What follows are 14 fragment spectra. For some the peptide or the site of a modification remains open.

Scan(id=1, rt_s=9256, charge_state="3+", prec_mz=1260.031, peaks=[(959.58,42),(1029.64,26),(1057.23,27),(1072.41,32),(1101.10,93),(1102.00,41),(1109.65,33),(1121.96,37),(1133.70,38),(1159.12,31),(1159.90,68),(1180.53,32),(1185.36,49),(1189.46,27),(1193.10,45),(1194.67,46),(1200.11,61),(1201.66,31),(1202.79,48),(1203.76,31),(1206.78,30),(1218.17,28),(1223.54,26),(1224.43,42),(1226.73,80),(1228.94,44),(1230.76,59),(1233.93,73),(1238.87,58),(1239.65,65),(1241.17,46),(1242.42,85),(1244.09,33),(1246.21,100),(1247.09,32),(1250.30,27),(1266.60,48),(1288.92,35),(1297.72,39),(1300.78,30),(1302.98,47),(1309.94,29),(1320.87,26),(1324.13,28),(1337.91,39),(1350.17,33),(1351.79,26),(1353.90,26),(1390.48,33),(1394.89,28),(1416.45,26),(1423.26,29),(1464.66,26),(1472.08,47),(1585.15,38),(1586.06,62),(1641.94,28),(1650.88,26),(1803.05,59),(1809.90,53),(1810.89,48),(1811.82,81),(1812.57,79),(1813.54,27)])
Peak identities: 959.58 b6 | 1194.67 b16(2+) | 1201.66 b8 | 1353.90 y22(2+) | 1390.48 y13 | 1423.26 b20(2+) | 1641.94 b12-NH3
Peptide call: (tmtpro)-NVQALEIELQSQ(deam)LALK(tmtpro)QSLEASLAETEGR
Confidence: unlikely
Close rivals: (tmtpro)-NVQALEIELQ(deam)SQLALK(tmtpro)QSLEASLAETEGR (unlikely); (tmtpro)-NVQALEIELQSQLALK(tmtpro)QSLEASLAETEGR picked at isotope +1 (unlikely)
Precursor neutral mass: 3777.071 Da

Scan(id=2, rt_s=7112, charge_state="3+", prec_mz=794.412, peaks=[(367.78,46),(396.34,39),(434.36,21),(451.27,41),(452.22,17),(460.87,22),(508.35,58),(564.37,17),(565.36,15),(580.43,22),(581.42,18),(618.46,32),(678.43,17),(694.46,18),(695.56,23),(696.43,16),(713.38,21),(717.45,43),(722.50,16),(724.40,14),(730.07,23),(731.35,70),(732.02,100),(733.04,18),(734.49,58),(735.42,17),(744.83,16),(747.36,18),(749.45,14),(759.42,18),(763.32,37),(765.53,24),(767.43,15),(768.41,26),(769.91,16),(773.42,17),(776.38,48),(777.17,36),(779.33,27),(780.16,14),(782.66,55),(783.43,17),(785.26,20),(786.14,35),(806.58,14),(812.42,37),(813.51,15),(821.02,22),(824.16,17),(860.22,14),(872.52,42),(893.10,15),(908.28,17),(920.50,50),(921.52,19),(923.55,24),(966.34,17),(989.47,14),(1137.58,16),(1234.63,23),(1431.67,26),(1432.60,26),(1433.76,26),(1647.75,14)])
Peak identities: 367.78 y4(2+) | 396.34 y5(2+) | 434.36 y1-NH3 | 451.27 y1 | 460.87 y6(2+) | 695.56 b3 | 722.50 b10-H2O(2+) | 730.07 y11(2+) | 731.35 b10(2+) | 734.49 y4 | 735.42 y4 M+1 | 773.42 y5-H2O | 779.33 y12(2+) | 920.50 y6 | 921.52 y6 M+1 | 923.55 b5 | 966.34 b15(2+) | 1234.63 b8 | 1647.75 b12
Peptide call: (tmtpro)-M(ox)D(cam)AEVPDVNIEGPDAK(tmtpro)
Confidence: possible
Close rivals: (tmtpro)-M(ox)DAE(cam)VPDVNIEGPDAK(tmtpro) (unlikely)
Precursor neutral mass: 2380.214 Da

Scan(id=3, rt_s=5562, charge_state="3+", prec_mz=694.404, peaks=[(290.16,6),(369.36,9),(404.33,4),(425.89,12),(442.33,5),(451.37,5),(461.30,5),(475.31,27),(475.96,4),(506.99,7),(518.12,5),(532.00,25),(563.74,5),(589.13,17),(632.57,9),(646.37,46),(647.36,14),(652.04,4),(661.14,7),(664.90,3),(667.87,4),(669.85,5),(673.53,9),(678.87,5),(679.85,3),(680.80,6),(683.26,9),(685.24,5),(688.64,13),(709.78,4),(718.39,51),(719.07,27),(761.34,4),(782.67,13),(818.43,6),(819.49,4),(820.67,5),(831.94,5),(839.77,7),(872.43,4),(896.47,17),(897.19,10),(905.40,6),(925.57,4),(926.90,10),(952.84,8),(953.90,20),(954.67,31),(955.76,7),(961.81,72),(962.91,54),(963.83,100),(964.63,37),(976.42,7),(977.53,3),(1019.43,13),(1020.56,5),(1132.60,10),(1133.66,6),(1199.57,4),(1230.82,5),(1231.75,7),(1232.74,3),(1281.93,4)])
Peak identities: 290.16 y2 | 369.36 b1(2+) | 425.89 b2(2+) | 475.31 b3(2+) | 518.12 y4 | 532.00 b4(2+) | 589.13 b5(2+) or y5 | 632.57 b6(2+) | 646.37 y6 | 647.36 y6 M+1 | 661.14 b7(2+) | 688.64 parent-H2O(3+) | 718.39 b8(2+) | 761.34 y7 | 782.67 b10(2+) | 818.43 y8 | 819.49 y8 M+1 | 831.94 b11(2+) | 896.47 b12(2+) | 905.40 y9 | 953.90 b13(2+) | 1019.43 y10 | 1020.56 y10 M+1 | 1132.60 y11 | 1133.66 y11 M+1 | 1231.75 y12 | 1232.74 y12 M+1
Peptide call: (tmtpro)-K(tmtpro)LVINSGN(deam)GAVEDR
Confidence: confident
Modifications: a TMTpro tag on the N-terminus, a TMTpro tag on K1 and deamidation on N8 | Precursor neutral mass: 2080.190 Da

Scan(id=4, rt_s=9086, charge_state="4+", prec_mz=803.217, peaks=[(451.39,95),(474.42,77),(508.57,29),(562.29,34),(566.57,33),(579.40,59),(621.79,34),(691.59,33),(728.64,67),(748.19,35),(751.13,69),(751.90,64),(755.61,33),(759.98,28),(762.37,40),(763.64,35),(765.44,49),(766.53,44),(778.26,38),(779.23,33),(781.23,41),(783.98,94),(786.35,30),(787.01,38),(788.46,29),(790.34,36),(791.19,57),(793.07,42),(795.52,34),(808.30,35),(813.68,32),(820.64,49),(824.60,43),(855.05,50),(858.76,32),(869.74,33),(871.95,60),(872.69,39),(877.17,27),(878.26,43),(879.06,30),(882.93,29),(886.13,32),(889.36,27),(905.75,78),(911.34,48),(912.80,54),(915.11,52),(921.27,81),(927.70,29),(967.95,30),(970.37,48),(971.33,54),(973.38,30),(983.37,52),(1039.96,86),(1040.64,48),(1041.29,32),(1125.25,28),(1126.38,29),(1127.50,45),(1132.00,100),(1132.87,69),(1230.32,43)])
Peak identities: 451.39 y1 | 508.57 b7(2+) | 579.40 y2 | 808.30 b12(2+) | 855.05 y13(2+) | 858.76 b13(2+) | 915.11 b14(2+) | 1230.32 b20(2+)
Peptide call: (tmtpro)-WLPAGDALLQ(deam)MITIHLPSPVTAQK(tmtpro)
Confidence: possible
Close rivals: (tmtpro)-WLPAGDALLQMITIHLPSPVTAQK(tmtpro) picked at isotope +1 (unlikely)
Precursor neutral mass: 3208.839 Da

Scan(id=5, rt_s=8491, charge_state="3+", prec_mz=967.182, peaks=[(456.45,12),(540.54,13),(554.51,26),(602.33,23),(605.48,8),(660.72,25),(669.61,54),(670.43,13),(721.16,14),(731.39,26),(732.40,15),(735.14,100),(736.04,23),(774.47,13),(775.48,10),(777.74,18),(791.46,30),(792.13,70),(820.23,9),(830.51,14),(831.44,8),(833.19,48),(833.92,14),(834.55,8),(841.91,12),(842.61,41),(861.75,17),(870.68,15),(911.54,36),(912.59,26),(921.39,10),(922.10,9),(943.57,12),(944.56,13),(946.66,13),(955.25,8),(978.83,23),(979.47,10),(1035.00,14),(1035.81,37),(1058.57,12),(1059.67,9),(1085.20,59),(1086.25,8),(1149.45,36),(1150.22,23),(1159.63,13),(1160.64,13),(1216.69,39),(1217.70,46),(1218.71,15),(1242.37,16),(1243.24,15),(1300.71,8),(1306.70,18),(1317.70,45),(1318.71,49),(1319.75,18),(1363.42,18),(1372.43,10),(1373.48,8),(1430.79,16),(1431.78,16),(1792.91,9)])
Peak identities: none made
Peptide call: no peptide assigned
Precursor neutral mass: 2898.524 Da

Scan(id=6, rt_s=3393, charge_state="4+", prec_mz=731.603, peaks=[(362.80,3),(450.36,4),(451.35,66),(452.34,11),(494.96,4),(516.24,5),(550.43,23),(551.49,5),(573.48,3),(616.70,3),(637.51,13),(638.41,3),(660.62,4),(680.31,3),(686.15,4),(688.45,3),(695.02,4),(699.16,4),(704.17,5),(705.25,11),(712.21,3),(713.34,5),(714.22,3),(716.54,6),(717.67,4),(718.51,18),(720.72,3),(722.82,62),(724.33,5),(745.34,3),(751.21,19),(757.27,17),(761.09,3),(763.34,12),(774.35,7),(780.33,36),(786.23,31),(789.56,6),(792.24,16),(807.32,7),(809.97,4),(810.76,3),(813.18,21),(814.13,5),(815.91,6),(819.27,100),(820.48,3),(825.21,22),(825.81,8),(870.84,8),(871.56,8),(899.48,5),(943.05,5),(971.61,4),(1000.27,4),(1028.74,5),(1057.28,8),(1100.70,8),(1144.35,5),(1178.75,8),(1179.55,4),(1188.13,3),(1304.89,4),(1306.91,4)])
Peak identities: 451.35 y1 | 452.34 y1 M+1 | 550.43 y2 | 551.49 y2 M+1 | 637.51 y3 | 638.41 y3 M+1 | 705.25 b23(3+) | 751.21 y24(3+) or y15-NH3(2+) | 761.09 b15(2+) | 763.34 b25(3+) | 780.33 b16-H2O(2+) | 789.56 b16(2+) | 792.24 b26(3+) | 819.27 b27-H2O(3+) | 825.21 b27(3+) | 899.48 b18(2+) | 943.05 b19(2+) | 971.61 b20(2+) | 1057.28 b23(2+) | 1100.70 b24(2+) | 1178.75 b26-H2O(2+)
Peptide call: (tmtpro)-HSSGGGSR(cit)GGSSSGGGYGSGGGGSSSVK(tmtpro)
Confidence: possible
Precursor neutral mass: 2922.383 Da

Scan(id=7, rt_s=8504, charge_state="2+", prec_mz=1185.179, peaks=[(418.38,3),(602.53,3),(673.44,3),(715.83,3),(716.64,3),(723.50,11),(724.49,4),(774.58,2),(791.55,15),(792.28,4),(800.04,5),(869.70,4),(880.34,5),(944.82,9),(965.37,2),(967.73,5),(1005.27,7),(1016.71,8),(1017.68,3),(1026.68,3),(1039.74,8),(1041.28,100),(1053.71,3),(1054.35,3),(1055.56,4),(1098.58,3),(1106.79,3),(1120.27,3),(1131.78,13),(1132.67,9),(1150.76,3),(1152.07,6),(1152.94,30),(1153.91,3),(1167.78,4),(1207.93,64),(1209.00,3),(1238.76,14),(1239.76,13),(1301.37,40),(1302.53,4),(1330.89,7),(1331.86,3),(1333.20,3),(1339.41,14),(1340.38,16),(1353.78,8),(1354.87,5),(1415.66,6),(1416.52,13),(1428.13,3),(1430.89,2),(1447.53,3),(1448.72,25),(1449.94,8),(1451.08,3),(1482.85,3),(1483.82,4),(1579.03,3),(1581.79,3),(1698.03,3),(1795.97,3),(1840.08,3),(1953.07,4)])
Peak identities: 418.38 b1 | 602.53 b3 | 673.44 b4 | 774.58 b5 | 869.70 b6-H2O | 1016.71 b7 | 1017.68 b7 M+1 | 1039.74 y9 | 1131.78 b8 | 1132.67 b8 M+1 | 1150.76 y10-NH3 | 1167.78 y10 | 1238.76 y11 | 1239.76 y11 M+1 | 1330.89 b10 | 1331.86 b10 M+1 | 1353.78 y12 | 1354.87 y12 M+1 | 1482.85 y13
Peptide call: (tmtpro)-IIAATIEN(deam)AQPILQIDNAR
Confidence: probable
Modifications: a TMTpro tag on the N-terminus and deamidation on N8 | Precursor neutral mass: 2368.343 Da

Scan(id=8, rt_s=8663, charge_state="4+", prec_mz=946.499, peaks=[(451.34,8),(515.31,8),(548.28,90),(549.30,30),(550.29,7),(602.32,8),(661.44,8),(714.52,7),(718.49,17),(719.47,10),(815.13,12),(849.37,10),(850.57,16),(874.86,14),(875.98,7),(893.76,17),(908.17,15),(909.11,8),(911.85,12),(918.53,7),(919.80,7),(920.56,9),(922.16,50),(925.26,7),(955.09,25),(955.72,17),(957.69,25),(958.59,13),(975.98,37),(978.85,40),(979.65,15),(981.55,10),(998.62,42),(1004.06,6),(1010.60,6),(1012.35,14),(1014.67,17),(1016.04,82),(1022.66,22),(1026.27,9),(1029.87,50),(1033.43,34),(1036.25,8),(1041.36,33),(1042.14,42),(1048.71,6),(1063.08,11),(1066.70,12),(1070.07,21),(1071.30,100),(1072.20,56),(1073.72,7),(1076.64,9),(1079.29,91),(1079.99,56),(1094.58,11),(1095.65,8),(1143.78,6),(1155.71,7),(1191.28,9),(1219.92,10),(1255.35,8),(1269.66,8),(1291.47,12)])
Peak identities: 451.34 y3 | 548.28 y4 | 549.30 y4 M+1 | 661.44 y5 | 718.49 y6 | 719.47 y6 M+1 | 815.13 b11(2+) | 849.37 y7 | 850.57 b12(2+) | 908.17 b13(2+) | 920.56 y8 | 957.69 b14(2+) | 1014.67 b15(2+) | 1033.43 y9 | 1042.14 y19(2+) | 1071.30 b16(2+) | 1269.66 b8
Peptide call: (tmtpro)-LQVEHPC(cam)TEMVADVNLPAAQLQIAMGIPLYR picked at isotope +1
Confidence: possible
Close rivals: (tmtpro)-LQVEHPC(cam)TEMVADVN(deam)LPAAQLQIAMGIPLYR (unlikely); (tmtpro)-LQVEHPC(cam)TEMVADVNLPAAQ(deam)LQIAMGIPLYR (unlikely)
Precursor neutral mass: 3781.967 Da (M+1 peak)

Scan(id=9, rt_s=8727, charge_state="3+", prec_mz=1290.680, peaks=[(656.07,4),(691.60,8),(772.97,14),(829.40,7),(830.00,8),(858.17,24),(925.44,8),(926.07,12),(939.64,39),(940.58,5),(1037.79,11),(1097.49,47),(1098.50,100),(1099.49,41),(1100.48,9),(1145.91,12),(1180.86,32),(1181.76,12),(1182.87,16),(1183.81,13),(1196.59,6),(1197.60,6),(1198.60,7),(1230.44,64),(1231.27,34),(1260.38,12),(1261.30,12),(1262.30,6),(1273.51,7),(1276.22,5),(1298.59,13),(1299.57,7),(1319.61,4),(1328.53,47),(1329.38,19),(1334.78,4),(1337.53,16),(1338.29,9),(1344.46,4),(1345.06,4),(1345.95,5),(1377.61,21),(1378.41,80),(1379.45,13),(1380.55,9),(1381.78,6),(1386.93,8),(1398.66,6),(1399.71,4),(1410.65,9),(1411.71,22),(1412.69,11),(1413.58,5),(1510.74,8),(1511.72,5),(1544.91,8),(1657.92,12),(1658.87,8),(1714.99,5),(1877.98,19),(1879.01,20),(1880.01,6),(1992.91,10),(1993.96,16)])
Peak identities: 656.07 b6(2+) | 691.60 b7(2+) | 772.97 b8(2+) | 829.40 b9(2+) | 858.17 b10(2+) | 939.64 b11(2+) | 1037.79 b13(2+) | 1098.50 y9 | 1099.49 y9 M+1 | 1145.91 y28(3+) | 1180.86 b16(2+) | 1197.60 y10 | 1230.44 b17(2+) | 1298.59 y11 | 1299.57 y11 M+1 | 1337.53 b19(2+) | 1345.06 y24(2+) | 1386.93 b20(2+) | 1411.71 y12 | 1412.69 y12 M+1 | 1510.74 y13 | 1511.72 y13 M+1 | 1544.91 b8 | 1657.92 b9 | 1658.87 b9 M+1 | 1714.99 b10 | 1877.98 b11 | 1879.01 b11 M+1 | 1992.91 y18 | 1993.96 y18 M+1
Peptide call: (tmtpro)-MK(tmtpro)EIAEAYLGYPVTNAVITVPAYFN(deam)DSQR
Confidence: likely
Close rivals: (tmtpro)-MK(tmtpro)EIAEAYLGYPVTNAVITVPAYFNDSQ(deam)R (unlikely)
Precursor neutral mass: 3869.018 Da

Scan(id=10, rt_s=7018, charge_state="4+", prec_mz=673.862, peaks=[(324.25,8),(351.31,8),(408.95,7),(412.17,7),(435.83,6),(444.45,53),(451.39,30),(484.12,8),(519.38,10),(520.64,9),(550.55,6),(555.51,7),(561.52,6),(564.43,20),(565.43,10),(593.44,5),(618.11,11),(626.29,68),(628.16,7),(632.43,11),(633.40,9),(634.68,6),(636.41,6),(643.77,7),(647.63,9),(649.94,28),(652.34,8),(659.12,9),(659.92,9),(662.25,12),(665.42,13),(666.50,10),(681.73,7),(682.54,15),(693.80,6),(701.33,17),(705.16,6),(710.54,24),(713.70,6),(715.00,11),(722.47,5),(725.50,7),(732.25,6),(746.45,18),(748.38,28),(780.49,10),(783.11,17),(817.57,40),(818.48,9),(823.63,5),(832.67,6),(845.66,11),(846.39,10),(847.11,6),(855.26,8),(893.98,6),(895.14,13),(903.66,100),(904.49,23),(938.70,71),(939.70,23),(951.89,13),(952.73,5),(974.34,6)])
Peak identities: 351.31 y3(2+) | 444.45 y4(2+) | 451.39 y1 | 519.38 b2 | 564.43 y2 | 626.29 y13(3+) | 632.43 b3 | 746.45 b4 | 783.11 y10(2+) | 817.57 b5 | 818.48 b5 M+1 | 832.67 y11(2+) | 903.66 b14(2+) | 938.70 y13(2+)
Peptide call: (tmtpro)-VDINAPDVDVH(cam)GPDWHLK(tmtpro)
Confidence: possible
Close rivals: (tmtpro)-VDINAPDVD(cam)VHGPDWHLK(tmtpro) (unlikely)
Precursor neutral mass: 2691.419 Da

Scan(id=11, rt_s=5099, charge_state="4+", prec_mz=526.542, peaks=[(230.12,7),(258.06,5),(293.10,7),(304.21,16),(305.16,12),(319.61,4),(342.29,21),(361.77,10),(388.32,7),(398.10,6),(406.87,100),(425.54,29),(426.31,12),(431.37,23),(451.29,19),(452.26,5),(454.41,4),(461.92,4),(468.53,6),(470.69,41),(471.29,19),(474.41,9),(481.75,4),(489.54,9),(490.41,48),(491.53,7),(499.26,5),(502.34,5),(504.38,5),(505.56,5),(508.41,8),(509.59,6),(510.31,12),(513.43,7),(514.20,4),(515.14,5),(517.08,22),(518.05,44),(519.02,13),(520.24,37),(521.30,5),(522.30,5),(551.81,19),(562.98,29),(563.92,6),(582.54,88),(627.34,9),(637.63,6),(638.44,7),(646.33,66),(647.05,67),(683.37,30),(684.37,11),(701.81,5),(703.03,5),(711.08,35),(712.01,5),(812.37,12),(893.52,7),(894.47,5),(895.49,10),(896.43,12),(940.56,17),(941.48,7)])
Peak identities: 304.21 y2(2+) | 342.29 b3(2+) | 361.77 y3(2+) | 406.87 b4(2+) | 431.37 y8(3+) | 451.29 y1 | 452.26 y1 M+1 | 474.41 y9(3+) | 490.41 y5(2+) | 502.34 b2-H2O | 520.24 b2 | 521.30 b2 M+1 | 562.98 b7(2+) | 582.54 y7(2+) | 627.34 b8(2+) | 646.33 y8(2+) | 683.37 b3 | 684.37 b3 M+1 | 711.08 y9(2+) | 812.37 b4 | 940.56 b5 | 941.48 b5 M+1
Peptide call: (tmtpro)-SQYEQLAEQN(deam)RK(tmtpro)
Confidence: probable
Close rivals: (tmtpro)-SQYEQLAEQ(deam)NRK(tmtpro) (unlikely)
Modifications: a TMTpro tag on the N-terminus, deamidation on N10 and a TMTpro tag on K12 | Precursor neutral mass: 2102.139 Da

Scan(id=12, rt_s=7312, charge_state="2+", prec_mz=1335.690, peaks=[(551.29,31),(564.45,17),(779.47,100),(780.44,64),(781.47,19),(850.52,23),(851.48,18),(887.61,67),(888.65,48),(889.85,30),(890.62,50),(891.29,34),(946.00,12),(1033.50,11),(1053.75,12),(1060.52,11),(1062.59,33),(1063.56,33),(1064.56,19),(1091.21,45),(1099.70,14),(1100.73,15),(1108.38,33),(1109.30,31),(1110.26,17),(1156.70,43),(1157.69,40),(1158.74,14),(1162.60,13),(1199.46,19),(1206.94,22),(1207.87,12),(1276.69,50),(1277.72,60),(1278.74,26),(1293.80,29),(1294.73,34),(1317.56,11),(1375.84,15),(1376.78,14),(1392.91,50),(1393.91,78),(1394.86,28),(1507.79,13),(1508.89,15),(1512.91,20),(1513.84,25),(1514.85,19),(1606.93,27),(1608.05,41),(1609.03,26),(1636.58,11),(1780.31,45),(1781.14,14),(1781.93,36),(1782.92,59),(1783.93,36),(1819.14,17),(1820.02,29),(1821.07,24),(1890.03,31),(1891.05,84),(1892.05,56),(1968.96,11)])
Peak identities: 551.29 b2 | 564.45 y2 | 779.47 b4 | 780.44 b4 M+1 | 850.52 b5 | 887.61 y4 | 888.65 y4 M+1 | 1062.59 b7 | 1099.70 y6 | 1156.70 y7 | 1157.69 y7 M+1 | 1276.69 b9 | 1293.80 y8 | 1375.84 b10 or y9-NH3 | 1392.91 y9 | 1507.79 y10 | 1508.89 y10 M+1 | 1512.91 b11 | 1606.93 y11 | 1781.93 b14 | 1819.14 y13 | 1890.03 y14
Peptide call: (tmtpro)-MDIDAPDVDVHGPDWHLK(tmtpro) picked at isotope +2
Confidence: confident
Modifications: a TMTpro tag on the N-terminus and a TMTpro tag on K18 | Precursor neutral mass: 2669.365 Da (M+2 peak)

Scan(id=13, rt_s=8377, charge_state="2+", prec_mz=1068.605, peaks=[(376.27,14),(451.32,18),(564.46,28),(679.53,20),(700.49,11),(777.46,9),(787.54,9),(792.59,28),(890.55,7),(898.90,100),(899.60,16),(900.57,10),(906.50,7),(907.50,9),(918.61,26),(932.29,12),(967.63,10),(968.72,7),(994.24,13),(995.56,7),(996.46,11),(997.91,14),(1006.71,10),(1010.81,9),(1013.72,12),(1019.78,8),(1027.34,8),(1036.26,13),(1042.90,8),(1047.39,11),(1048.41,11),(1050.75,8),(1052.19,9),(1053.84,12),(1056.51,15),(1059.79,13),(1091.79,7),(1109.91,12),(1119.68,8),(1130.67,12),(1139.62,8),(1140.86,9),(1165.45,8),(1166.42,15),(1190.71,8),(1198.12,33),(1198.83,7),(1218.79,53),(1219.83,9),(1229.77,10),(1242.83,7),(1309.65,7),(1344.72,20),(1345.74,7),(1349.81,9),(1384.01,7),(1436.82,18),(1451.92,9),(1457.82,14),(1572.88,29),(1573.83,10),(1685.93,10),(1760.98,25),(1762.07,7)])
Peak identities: 376.27 b1 | 451.32 y1 | 564.46 y2 | 679.53 y3 | 700.49 b4 | 787.54 b5 | 792.59 y4 | 907.50 y5 | 918.61 b6 | 1006.71 y6 | 1059.79 parent-H2O(2+) | 1130.67 b8 | 1218.79 y8 | 1219.83 y8 M+1 | 1229.77 b9 | 1344.72 b10 | 1345.74 b10 M+1 | 1349.81 y9 | 1436.82 y10 | 1457.82 b11 | 1572.88 b12 | 1573.83 b12 M+1 | 1685.93 b13 | 1760.98 y13 | 1762.07 y13 M+1
Peptide call: (tmtpro)-APNISMPDVDLN(deam)LK(tmtpro)
Confidence: confident
Modifications: a TMTpro tag on the N-terminus, deamidation on N12 and a TMTpro tag on K14 | Precursor neutral mass: 2135.195 Da

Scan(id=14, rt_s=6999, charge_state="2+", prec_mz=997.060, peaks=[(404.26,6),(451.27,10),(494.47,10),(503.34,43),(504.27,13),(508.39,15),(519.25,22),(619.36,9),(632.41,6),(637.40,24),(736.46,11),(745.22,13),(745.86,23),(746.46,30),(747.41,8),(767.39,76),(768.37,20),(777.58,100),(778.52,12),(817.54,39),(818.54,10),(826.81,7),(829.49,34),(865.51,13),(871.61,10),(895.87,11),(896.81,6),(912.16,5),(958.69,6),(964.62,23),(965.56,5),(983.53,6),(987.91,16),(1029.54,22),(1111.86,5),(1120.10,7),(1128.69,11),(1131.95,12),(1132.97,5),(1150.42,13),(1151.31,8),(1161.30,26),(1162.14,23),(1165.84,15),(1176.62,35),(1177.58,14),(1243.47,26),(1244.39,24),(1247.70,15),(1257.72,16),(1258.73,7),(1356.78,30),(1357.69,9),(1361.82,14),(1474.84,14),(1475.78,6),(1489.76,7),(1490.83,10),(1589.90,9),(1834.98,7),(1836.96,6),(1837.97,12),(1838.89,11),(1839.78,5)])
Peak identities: 404.26 b1 | 451.27 y1 | 508.39 y2 | 519.25 b2 | 619.36 y3-H2O | 632.41 b3 | 637.40 y3 | 736.46 y4 | 746.46 b4 | 747.41 b4 M+1 | 817.54 b5 | 818.54 b5 M+1 | 865.51 y5 | 964.62 y6 | 965.56 y6 M+1 | 987.91 parent-H2O(2+) | 1029.54 b7 | 1128.69 b8 | 1176.62 y8 | 1177.58 y8 M+1 | 1247.70 y9 | 1257.72 b9 | 1258.73 b9 M+1 | 1356.78 b10 | 1357.69 b10 M+1 | 1361.82 y10 | 1474.84 y11 | 1475.78 y11 M+1 | 1589.90 y12
Peptide call: (tmtpro)-VDINAPDVEVQ(deam)GK(tmtpro)
Confidence: confident
Modifications: a TMTpro tag on the N-terminus, deamidation on Q11 and a TMTpro tag on K13 | Precursor neutral mass: 1992.105 Da

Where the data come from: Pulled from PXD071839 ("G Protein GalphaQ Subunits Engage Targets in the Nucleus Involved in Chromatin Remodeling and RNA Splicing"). Sampled organism(s): Homo sapiens. Experimental condition: strain: HEK293A; material: cells; extract: streptavidin pulldown of biotinylated proteins; multiplexed conditions: Galphaq(Q209L)-TurboID, Galphaq(wild type)-TurboID, TurboID-CaaX control. The proteins had been digested by trypsin. Measured on Orbitrap Fusion (CID). Fragments were measured at unit resolution, so match them within 0.5 m/z.